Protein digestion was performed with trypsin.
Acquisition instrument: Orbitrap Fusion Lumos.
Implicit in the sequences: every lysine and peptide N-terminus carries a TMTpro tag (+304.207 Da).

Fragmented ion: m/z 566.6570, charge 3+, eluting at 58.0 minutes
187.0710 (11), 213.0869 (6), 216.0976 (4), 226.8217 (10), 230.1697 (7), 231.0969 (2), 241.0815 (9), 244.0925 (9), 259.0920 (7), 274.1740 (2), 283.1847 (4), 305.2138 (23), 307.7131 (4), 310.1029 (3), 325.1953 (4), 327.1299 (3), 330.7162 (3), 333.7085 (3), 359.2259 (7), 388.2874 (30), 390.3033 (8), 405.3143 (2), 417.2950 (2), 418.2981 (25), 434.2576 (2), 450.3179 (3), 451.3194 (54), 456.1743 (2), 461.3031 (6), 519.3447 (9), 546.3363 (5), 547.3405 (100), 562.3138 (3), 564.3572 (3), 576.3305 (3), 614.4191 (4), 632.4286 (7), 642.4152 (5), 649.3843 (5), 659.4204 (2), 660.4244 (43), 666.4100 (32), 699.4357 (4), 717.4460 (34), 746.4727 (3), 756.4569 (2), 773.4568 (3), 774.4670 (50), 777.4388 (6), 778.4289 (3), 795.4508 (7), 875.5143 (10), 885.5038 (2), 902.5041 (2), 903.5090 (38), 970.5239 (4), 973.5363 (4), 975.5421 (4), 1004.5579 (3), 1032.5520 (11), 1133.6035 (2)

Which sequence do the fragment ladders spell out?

The precursor at m/z 566.6570, charge 3+, has a neutral mass of 1696.949 Da.

The y ions, taken from the C-terminus, build up from water plus a proton (19.018):
y1 451.3194: +432.3016 = K(+304.21)
y3 666.4100: +215.0906 = tentatively N + T, or Q + S, order unknown
y4 795.4508: +129.0408 = E
Delta mass, final y ion to intact peptide (MH+): 902.51 = a stretch that the mass alone does not identify

b ions: N-terminus first, starting mass one proton (1.007):
b1 418.2981: +417.2908 = L/I with the terminal +304.21
b2 547.3405: +129.0424 = E
b3 660.4244: +113.0839 = L/I
b4 717.4460: +57.0216 = G
b5 774.4670: +57.0210 = G
b6 903.5090: +129.0420 = E
b7 1032.5520: +129.0430 = E
b8 1133.6035: +101.0515 = T
What is left from the last b ion to MH+ less water: 546.34 = tentatively K(+304.21) + N, order unknown

b 1133.6035 plus y 451.3194 differs from the neutral mass plus two protons by 114.04 = N

The matching peptide is LEIGGEETNK; 1696.949 Da is its calculated mass. The steps do not tell L from I, so the letters chosen there are not shown by the ladders.

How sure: 0.99
What each peak is:
547.34  b2
451.32  y1
774.47  b5
660.42  b3
903.51  b6
717.45  b4
666.41  y3
418.30  b1
305.21  intact tag
187.07  int(GE)
1032.55  b7
875.51  a6
244.09  int(GGE)
241.08  int(EE-H2O)
519.34  a2
390.30  a1
795.45  y4
632.43  a3
259.09  int(EE)
777.44  y4-H2O
213.09  int(ET-H2O)
642.42  b3-H2O
649.38  y3-NH3
216.10  int(TN)
325.20  y3-NH3^2+
699.44  b4-H2O
283.18  y2^2+
1004.56  a7
778.43  y4-NH3
333.71  y3^2+
746.47  a5
756.46  b5-H2O
231.10  int(ET)
885.50  b6-H2O
1133.60  b8